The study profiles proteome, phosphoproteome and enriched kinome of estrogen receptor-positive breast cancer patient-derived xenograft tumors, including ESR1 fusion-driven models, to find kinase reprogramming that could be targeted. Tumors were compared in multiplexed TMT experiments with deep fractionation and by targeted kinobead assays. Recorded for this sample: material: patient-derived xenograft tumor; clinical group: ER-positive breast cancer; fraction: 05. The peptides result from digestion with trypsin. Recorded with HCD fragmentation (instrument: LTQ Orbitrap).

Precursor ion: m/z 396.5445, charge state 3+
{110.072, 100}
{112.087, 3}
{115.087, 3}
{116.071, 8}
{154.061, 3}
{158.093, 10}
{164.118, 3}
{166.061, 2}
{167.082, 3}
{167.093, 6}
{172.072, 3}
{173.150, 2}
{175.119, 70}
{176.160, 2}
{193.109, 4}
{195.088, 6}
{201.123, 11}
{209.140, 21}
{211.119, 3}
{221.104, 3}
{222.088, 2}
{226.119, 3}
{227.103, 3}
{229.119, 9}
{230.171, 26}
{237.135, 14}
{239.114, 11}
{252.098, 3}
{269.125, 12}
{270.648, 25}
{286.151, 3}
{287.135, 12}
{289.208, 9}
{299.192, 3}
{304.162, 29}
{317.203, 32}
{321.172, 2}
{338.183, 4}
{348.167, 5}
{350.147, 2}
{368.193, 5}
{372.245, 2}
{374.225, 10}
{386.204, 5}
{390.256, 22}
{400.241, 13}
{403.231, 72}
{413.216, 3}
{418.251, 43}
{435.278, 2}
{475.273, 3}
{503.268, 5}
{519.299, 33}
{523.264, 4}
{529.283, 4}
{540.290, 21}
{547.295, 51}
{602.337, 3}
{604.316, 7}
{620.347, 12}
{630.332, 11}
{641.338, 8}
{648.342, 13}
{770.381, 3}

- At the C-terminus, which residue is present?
  That is arginine (R).

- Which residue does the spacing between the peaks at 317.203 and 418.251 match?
  The gap comes to 101.048. The residue that fits is threonine (T), residue mass 101.048.

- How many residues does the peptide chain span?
  Length: 8 residues.

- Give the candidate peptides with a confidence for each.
  (tmt)-STETHVER (confidence 99%)

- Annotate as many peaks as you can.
  175.119 = y1 +R, 304.162 = y2 +E, 403.231 = y3 +V, 540.290 = y4 +H, 270.648 = y4++, 641.338 = y5 +T, 321.172 = y5++, 770.381 = y6 +E, 317.203 = b1 +(tmt)-S, 418.251 = b2 +T, 547.295 = b3 +E, 648.342 = b4 +T, 158.093 = y1-NH3, 286.151 = y2-H2O, 287.135 = y2-NH3, 386.204 = y3-NH3, 523.264 = y4-NH3, 400.241 = b2-H2O, 529.283 = b3-H2O, 630.332 = b4-H2O, 289.208 = a1, 390.256 = a2, 519.299 = a3, 620.347 = a4, 201.123 = int VE-CO, 209.140 = int HV-CO, 211.119 = int TH-CO, 221.104 = int TH-H2O, 229.119 = int VE, 237.135 = int HV, 239.114 = int TH, 338.183 = int THV, 110.072 = immonium H, 112.087 = immonium R-NH3, 230.171 = tag ion

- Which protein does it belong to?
  Tyrosine-protein phosphatase non-receptor type 23 (PTPN23, Q9H3S7, Homo sapiens), residues 1325 to 1332.

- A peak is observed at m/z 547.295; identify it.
  mz=547.295; ion=b3; description=the first 3 residues (STE), charge 1+

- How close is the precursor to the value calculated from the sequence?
  The computed m/z is 396.5454; the error is therefore -2.4 ppm.

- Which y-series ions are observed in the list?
  y1, y2, y3, y4, y5 and y6.